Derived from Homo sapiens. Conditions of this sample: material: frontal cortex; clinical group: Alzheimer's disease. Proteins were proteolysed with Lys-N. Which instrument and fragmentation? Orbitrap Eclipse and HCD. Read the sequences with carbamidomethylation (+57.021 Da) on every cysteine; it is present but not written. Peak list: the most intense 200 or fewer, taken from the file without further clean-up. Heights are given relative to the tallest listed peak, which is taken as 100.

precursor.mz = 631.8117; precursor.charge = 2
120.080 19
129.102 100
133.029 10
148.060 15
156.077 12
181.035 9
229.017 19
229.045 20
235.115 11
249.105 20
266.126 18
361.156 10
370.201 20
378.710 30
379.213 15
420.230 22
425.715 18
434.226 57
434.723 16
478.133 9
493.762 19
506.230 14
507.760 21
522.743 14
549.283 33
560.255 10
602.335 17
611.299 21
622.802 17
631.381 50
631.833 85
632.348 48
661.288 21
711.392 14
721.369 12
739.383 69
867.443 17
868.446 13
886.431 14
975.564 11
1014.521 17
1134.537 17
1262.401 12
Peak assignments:
mz,ion
148.060,y1 +E
249.105,y2 +T
661.288,y5 +HQF
1134.537,y9
602.335,b5
739.383,b6 +H
370.201,b6^2+
867.443,b7 +Q
434.226,b7^2+
1014.521,b8 +F
507.760,b8^2+
506.230,y4-H2O
721.369,b6-H2O
425.715,b7-NH3^2+
549.283,b9-H2O^2+
711.392,a6
622.802,precursor-H2O^2+
120.080,F immonium
868.446,b7 isotope
Possible identities:
#1 KSCLLHQFTE: confident
Formula: C55H87N15O17S | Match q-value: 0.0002 | Residues the ladder does not order: S2-L5